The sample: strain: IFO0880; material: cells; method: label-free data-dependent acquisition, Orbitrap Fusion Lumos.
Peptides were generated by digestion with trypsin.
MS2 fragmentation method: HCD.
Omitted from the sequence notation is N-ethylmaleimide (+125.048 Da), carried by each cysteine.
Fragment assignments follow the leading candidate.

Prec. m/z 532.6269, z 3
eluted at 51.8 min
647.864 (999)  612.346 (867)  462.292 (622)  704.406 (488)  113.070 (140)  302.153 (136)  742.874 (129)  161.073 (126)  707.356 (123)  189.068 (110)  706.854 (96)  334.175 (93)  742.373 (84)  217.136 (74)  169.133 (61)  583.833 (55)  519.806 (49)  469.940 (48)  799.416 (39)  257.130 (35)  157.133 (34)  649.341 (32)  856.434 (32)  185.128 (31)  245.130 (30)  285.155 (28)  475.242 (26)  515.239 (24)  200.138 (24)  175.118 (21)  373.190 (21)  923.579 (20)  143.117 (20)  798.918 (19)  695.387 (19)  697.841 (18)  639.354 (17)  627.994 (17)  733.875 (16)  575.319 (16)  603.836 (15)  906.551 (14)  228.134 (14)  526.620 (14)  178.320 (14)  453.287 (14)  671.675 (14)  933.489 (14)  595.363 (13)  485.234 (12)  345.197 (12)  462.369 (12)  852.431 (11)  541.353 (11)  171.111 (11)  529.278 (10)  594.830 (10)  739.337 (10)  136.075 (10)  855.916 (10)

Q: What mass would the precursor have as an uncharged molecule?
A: 1594.859 Da, where the mass equals 3 times (m/z − 1.00728).

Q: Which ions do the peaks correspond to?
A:
mz,ion
157.133,internal LA-CO
161.073,a2
175.118,y1
185.128,internal LA
189.068,b2
217.136,internal ML-CO
245.130,internal ML
302.153,b3
345.197,a4
373.190,b4
453.287,y8-H2O++
462.292,y8++
469.940,y13+++
519.806,y9++
526.620,prec-H2O+++
541.353,y4
575.319,y10-NH3++
583.833,y10++
595.363,y5-NH3
603.836,y11-NH3++
612.346,y11++
639.354,y12-NH3++
647.864,y12++
704.406,y13++
906.551,y8-NH3
923.579,y8

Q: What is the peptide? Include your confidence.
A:
1) GMLAGQDPTIAPLRR (confidence 99%)